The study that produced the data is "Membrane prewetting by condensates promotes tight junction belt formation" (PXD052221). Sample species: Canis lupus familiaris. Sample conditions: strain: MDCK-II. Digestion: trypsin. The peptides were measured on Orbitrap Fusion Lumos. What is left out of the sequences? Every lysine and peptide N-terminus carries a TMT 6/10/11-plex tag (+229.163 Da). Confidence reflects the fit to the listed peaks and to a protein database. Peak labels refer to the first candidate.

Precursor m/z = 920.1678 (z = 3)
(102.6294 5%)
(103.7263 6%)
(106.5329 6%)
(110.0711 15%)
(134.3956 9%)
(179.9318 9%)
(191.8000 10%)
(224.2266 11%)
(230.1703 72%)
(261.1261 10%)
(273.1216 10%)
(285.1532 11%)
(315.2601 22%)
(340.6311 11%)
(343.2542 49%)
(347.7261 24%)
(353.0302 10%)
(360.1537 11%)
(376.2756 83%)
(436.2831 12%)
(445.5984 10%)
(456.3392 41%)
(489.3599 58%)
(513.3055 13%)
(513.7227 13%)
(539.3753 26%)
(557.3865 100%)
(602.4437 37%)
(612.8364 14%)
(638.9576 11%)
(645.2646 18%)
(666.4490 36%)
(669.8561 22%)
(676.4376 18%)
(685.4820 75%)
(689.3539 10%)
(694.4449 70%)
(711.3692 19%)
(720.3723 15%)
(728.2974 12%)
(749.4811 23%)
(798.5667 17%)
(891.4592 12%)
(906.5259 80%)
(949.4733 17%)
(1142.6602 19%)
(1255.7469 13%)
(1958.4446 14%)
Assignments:
b3	557.3865
y1	376.2756
b6	906.5259
y4-CH4SO	685.4820
whole tag	230.1703
b4	694.4449
y2	489.3599
b1	343.2542
b2	456.3392
y3	602.4437
a4	666.4490
b3-H2O	539.3753
b4(2+)	347.7261
y4	749.4811
a1	315.2601
b10(2+)	669.8561
y8-CH4SO	1142.6602
b11-H2O(2+)	711.3692
int. PN[Deamidated]FNGN	645.2646
b4-H2O	676.4376
y5-CH4SO	798.5667
imm(H)	110.0711
b11(2+)	720.3723
b9(2+)	612.8364
y9-CH4SO	1255.7469
b14(2+)	891.4592
int. PN[Deamidated]F	360.1537
int. IM[Oxidation]	261.1261
int. GNT	273.1216
Candidate peptides: {"IITHPN[Deamidated]FNGNTLDNDIM[Oxidation]LIK": "high, 85%", "IITHPNFN[Deamidated]GNTLDNDIM[Oxidation]LIK": "very low, 10%"}
Too few site-determining ions to place the modification firmly.
Mods: deamidation on N6 and oxidation on M17 | Share of listed intensity explained: 84% | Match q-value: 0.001 | Protein match: Trypsin (P00761) | Residues: 78-97 | Neutral mass: 2757.482 Da | Order not shown by the fragments: P5-N6, F7-G9, L12-N14, D15-I16